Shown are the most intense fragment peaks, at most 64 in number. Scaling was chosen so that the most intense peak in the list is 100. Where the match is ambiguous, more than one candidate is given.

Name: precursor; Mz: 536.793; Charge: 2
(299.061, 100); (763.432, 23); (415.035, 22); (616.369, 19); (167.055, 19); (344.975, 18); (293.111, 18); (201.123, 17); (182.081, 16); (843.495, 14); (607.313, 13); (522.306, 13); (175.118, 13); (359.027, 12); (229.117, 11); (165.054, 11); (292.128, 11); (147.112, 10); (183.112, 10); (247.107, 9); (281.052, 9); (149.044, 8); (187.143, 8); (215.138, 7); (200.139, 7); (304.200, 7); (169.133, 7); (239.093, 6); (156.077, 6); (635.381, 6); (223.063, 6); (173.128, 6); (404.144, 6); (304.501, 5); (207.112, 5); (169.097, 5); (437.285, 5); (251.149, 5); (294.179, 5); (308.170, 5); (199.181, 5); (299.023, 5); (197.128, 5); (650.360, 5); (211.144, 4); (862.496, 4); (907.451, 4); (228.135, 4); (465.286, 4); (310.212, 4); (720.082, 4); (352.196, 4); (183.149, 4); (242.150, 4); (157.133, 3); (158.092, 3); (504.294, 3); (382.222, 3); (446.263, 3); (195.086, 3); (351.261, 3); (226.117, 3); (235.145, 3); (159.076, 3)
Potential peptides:
* LTLHGLQQY (98%)
Mods: none; Calculated monoisotopic mass: 1071.5713 Da; Matched intensity: 22%; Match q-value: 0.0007; Precursor neutral mass: 1071.571 Da; Peptide ends: one end was not made by the enzyme
Fragment assignments: 182.081 is y1, 187.143 is a2, 197.128 is b2-18, 215.138 is b2, 292.128 is y2-18, 293.111 is y2-17, 310.212 is b3-18, 382.222 is b7^2, 437.285 is a4, 446.263 is b8^2, 465.286 is b4, 504.294 is b5-18, 522.306 is b5, 635.381 is b6, 763.432 is b7

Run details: The origin of the sample is Homo sapiens. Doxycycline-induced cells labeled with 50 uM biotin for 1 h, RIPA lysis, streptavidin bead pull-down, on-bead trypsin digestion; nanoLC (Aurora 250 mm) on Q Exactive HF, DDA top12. Sample conditions: material: cells; extract: streptavidin pull-down of biotinylated proteins. Proteolysis was carried out with trypsin. Source instrument: Q Exactive HF. Fragment peaks have been charge-reduced to 1+ wherever their charge could be determined.